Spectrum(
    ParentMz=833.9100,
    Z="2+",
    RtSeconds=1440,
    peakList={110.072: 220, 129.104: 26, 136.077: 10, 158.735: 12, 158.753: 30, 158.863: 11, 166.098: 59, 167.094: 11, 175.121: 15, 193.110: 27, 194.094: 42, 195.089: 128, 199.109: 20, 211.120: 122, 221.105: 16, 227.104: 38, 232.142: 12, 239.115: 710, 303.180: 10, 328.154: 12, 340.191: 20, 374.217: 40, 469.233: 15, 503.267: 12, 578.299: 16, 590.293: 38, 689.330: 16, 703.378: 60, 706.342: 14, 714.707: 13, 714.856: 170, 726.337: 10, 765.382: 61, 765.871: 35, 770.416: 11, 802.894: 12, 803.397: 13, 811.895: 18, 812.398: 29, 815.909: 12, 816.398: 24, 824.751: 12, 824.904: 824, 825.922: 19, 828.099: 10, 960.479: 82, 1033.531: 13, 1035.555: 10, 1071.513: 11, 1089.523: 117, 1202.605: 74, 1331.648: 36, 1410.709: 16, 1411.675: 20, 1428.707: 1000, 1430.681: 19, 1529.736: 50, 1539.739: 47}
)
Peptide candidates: {"HTPEIEQELSEAAGR": 0.99}
Mods: none | Molecular formula: C69H111N21O27 | Theoretical neutral mass: 1665.7958 Da | Mass error: +5.8 ppm | Intensity explained: 86% | Bonds covered: 13 of 14 | From protein: N-acetyl-gamma-glutamyl-phosphate reductase (argC, A0A8S0Y235) | Species: Acididesulfobacillus acetoxydans | Order taken from the database: Q7-E8
Annotated peaks:
| m/z | ion |
|---|---|
| 110.072 | imm. H |
| 175.121 | y1 |
| 199.109 | TP internal |
| 211.120 | a2 |
| 221.105 | b2-H2O |
| 227.104 | PE internal |
| 232.142 | y2 |
| 239.115 | b2 |
| 303.180 | y3 |
| 328.154 | TPE internal |
| 340.191 | PEI internal |
| 374.217 | y4 |
| 469.233 | PEIE internal |
| 503.267 | y5 |
| 578.299 | b5 |
| 590.293 | y6 |
| 689.330 | b6-H2O |
| 703.378 | y7 |
| 706.342 | y13-NH3++ |
| 714.856 | y13++ |
| 726.337 | PEIEQE internal |
| 765.382 | y14++ |
| 824.904 | parent-H2O++ |
| 960.479 | y9 |
| 1071.513 | y10-H2O |
| 1089.523 | y10 |
| 1202.605 | y11 |
| 1331.648 | y12 |
| 1410.709 | y13-H2O |
| 1411.675 | y13-NH3 |
| 1428.707 | y13 |
| 1529.736 | y14 |

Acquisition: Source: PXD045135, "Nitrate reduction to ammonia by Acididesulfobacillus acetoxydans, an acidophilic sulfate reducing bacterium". The sample derives from Acididesulfobacillus acetoxydans. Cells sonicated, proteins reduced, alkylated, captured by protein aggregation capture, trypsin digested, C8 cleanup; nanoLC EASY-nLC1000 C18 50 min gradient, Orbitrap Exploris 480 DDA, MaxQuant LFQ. Recorded for this sample: strain: DSM 29876; material: cells; medium: anoxic basal medium with glycerol and yeast extract; time: mid-exponential phase; treatment: sulfate as electron acceptor (20 mM sulfate). Digestion protease: trypsin. Acquisition: HCD on Orbitrap Exploris 480.